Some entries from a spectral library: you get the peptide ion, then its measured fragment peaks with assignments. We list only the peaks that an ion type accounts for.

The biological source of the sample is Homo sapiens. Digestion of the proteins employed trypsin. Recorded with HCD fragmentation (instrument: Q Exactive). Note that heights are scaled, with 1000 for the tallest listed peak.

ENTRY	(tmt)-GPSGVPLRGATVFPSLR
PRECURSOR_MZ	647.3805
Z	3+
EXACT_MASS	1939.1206
120.0809[341] "immonium F"
158.0923[212] "y1-17"
175.1188[869] "y1"
230.1700[775] "cleaved tag"
287.1914[305] "b1"
455.2602[355] "y4-17"
472.2871[343] "y4"
497.3052[171] "b8^2"
528.2977[693] "b4"
599.3707[572] "a5"
611.8571[295] "b11^2"
619.3560[235] "y5"
627.3658[1000] "b5"
661.3930[492] "b12^2"
734.9266[489] "b13^2"
735.4291[583] "y14^2"
826.9689[239] "b15^2"
827.4719[466] "y16^2"
947.5313[623] "y9"
1086.6036[198] "y10-17"
1296.7391[379] "y12-17"
//
Confidence: 99%

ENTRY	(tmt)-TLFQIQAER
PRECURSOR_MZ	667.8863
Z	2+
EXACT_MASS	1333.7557
120.0810[173] "immonium F"
158.0925[128] "y1-17"
175.1189[507] "y1"
230.1702[1000] "cleaved tag"
287.1344[83] "y2-17"
303.2234[154] "a1"
331.2178[309] "b1"
444.3022[248] "b2"
591.3698[272] "b3"
659.3748[89] "parent-17^2"
719.4299[561] "b4"
744.3990[82] "y6"
832.5135[169] "b5"
891.4706[131] "y7"
960.5740[116] "b6"
1004.5460[118] "y8"
//
Confidence: 99%

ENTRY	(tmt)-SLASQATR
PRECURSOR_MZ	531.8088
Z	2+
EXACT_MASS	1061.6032
158.0924[158] "y1-17"
175.1190[615] "y1"
216.0981[108] "internal SQ"
230.1702[1000] "cleaved tag"
259.1397[201] "y2-17"
317.2020[289] "b1"
402.2907[51] "a2"
430.2868[257] "b2"
473.3273[263] "a3"
501.3232[354] "b3"
522.8047[148] "parent-18^2"
570.3444[202] "b4-18"
588.3557[335] "b4"
633.3311[167] "y6"
688.4199[137] "a5"
698.4017[60] "b5-18"
716.4153[374] "b5"
746.4170[209] "y7"
787.4499[256] "b6"
//
Confidence: 99%

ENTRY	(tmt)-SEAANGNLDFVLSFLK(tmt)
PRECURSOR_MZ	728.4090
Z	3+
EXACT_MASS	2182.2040
120.0811[668] "immonium F"
172.0716[88] "internal NG"
230.1703[370] "cleaved tag"
235.1078[102] "internal SF"
263.1027[76] "internal DF"
376.2759[1000] "y1"
400.1828[62] "internal GNLD"
446.2451[222] "b2"
489.3602[826] "y2"
517.2824[591] "b3"
560.3242[71] "a4"
588.3195[694] "b4"
636.4289[467] "y3"
702.3627[427] "b5"
723.4610[713] "y4"
759.3843[282] "b6"
836.5450[439] "y5"
845.4329[70] "a7"
856.4013[145] "b7-17"
873.4277[587] "b7"
935.6136[78] "y6"
986.5108[98] "b8"
1084.5122[147] "b9-17"
1101.5383[834] "b9"
1248.6067[163] "b10"
//
Confidence: 99%

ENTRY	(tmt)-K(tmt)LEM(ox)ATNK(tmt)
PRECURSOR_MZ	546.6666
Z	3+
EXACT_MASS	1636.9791
230.1701[567] "cleaved tag"
294.2177[68] "b1^2"
350.7604[66] "b2^2"
376.2753[170] "y1"
415.2810[191] "b3^2"
490.3187[86] "y2"
525.3336[1000] "parent-64^3"
591.3636[107] "y3"
662.4023[110] "y4"
745.4405[89] "y5-64"
987.5692[29] "y7-64"
//
Confidence: 99%